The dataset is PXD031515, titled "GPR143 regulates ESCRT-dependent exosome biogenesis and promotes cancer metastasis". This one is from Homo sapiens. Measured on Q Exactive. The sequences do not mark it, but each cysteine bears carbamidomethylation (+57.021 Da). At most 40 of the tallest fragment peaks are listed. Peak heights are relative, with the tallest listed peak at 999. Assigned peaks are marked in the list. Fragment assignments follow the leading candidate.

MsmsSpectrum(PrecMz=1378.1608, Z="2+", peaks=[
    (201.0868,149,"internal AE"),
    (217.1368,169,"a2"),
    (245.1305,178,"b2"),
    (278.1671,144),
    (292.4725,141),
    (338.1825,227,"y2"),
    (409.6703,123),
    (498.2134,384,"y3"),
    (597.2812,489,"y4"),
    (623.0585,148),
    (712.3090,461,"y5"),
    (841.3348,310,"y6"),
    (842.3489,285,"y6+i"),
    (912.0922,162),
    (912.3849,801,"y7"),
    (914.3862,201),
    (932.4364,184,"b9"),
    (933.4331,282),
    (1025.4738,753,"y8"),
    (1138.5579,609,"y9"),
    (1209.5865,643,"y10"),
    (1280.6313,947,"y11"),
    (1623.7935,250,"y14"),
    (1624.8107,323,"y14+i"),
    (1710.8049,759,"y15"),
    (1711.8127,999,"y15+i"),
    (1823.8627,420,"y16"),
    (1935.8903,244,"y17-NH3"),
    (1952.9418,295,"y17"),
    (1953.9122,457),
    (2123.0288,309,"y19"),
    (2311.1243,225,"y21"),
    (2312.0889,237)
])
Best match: LMAESTGLELSDEVAALLAEDVCYR [very high, 99%]
Modifications: only the fixed ones | Chemical formula: C117H191N29O43S2 | Intensity explained: 85% | Bonds covered: 17 of 24 | Residues the ladder does not order: L1-M2, A3-E4, S5-T6, G7-L8, D12-V14, Y24-R25